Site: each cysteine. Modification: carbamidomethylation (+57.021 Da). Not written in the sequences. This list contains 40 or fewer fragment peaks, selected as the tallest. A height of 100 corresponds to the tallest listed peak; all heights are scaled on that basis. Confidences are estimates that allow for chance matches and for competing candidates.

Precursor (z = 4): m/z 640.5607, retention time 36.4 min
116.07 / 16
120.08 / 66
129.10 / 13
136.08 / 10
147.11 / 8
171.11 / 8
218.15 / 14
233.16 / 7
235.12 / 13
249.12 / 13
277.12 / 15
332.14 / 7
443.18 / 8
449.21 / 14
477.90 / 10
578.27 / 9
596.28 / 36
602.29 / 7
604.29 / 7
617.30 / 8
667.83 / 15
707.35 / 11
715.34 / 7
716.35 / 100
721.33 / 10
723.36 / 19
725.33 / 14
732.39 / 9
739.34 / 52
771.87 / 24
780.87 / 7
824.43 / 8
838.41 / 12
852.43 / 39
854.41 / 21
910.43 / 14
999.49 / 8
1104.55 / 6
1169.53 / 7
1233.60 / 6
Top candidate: HPDVFE[Methyl]LFEPTEDEKKEQEAK
Chance of being right: 0.90
Alternative assignments: none in contention
PTMs: methylation on E6 | Calculated monoisotopic mass: 2558.2177 Da | Precursor error: -1.5 ppm | Backbone bonds with an ion: 14 of 20 | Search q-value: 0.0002 | Residues whose order the peaks leave open: H1-P2, D3-V4, D13-K15, E17-E19
Ions assigned:
116.07 / 16 <unassigned>
120.08 / 66 <Imm-F>
129.10 / 13 <y1-H2O>
136.08 / 10 <unassigned>
147.11 / 8 <y1>
171.11 / 8 <unassigned>
218.15 / 14 <y2>
233.16 / 7 <unassigned>
235.12 / 13 <b2>
249.12 / 13 <FE-CO internal>
277.12 / 15 <FE internal>
332.14 / 7 <b3-H2O>
443.18 / 8 <PTED internal>
449.21 / 14 <b4>
477.90 / 10 <y12+++>
578.27 / 9 <b5-H2O>
596.28 / 36 <b5>
602.29 / 7 <unassigned>
604.29 / 7 <y5>
617.30 / 8 <y10++>
667.83 / 15 <y11++>
707.35 / 11 <y12-H2O++>
715.34 / 7 <unassigned>
716.35 / 100 <y12++>
721.33 / 10 <b6-H2O>
723.36 / 19 <unassigned>
725.33 / 14 <unassigned>
732.39 / 9 <y6>
739.34 / 52 <b6>
771.87 / 24 <y13-H2O++>
780.87 / 7 <y13++>
824.43 / 8 <a7>
838.41 / 12 <unassigned>
852.43 / 39 <b7>
854.41 / 21 <y14++>
910.43 / 14 <unassigned>
999.49 / 8 <b8>
1104.55 / 6 <y9>
1169.53 / 7 <unassigned>
1233.60 / 6 <y10>

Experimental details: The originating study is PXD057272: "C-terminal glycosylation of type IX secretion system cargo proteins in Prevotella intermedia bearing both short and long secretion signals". The material is from Prevotella intermedia ATCC 25611 = DSM 20706. Digestion of the proteins employed trypsin. The instrument used was Orbitrap Fusion Lumos.